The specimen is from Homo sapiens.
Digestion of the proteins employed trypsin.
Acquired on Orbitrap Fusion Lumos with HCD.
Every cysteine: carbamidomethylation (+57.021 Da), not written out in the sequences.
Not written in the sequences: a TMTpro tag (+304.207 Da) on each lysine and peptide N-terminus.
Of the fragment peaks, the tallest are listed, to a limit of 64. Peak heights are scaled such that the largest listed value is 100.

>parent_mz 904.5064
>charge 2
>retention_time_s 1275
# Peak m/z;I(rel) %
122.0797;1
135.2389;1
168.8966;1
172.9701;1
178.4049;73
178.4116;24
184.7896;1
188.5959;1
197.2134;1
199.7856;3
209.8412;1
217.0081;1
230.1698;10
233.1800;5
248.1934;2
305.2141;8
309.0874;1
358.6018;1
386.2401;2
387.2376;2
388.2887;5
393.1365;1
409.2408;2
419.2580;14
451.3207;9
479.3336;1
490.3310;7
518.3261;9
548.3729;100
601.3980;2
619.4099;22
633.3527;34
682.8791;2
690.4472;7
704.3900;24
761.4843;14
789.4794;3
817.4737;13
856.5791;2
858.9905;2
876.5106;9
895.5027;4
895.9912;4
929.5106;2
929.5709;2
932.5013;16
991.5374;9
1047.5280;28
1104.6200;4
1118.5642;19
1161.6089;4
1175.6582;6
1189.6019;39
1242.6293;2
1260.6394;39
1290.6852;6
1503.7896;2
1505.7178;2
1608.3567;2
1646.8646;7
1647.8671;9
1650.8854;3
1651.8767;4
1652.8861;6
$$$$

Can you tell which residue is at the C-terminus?
Lysine, written K.

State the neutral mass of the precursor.
In daltons, 1806.998, from (m/z − 1.00728) × 2.

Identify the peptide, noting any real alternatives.
NVDAIDDAAAPK
Reliability: 99%

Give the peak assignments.
- 305.2141: cleaved tag
- 419.2580: b1
- 451.3207: y1
- 490.3310: a2
- 518.3261: b2
- 548.3729: y2
- 601.3980: y3-H2O
- 619.4099: y3
- 633.3527: b3
- 690.4472: y4
- 704.3900: b4
- 761.4843: y5
- 789.4794: a5
- 817.4737: b5
- 876.5106: y6
- 895.5027: precursor-H2O(2+)
- 895.9912: precursor-NH3(2+)
- 932.5013: b6
- 991.5374: y7
- 1047.5280: b7
- 1104.6200: y8
- 1118.5642: b8
- 1161.6089: a9
- 1175.6582: y9
- 1189.6019: b9
- 1242.6293: b10-H2O
- 1260.6394: b10
- 1290.6852: y10

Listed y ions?
y1, y2, y3, y4, y5, y6, y7, y8, y9 and y10.

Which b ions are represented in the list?
b1, b2, b3, b4, b5, b6, b7, b8, b9 and b10.

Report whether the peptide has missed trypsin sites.
Missed cleavages: none.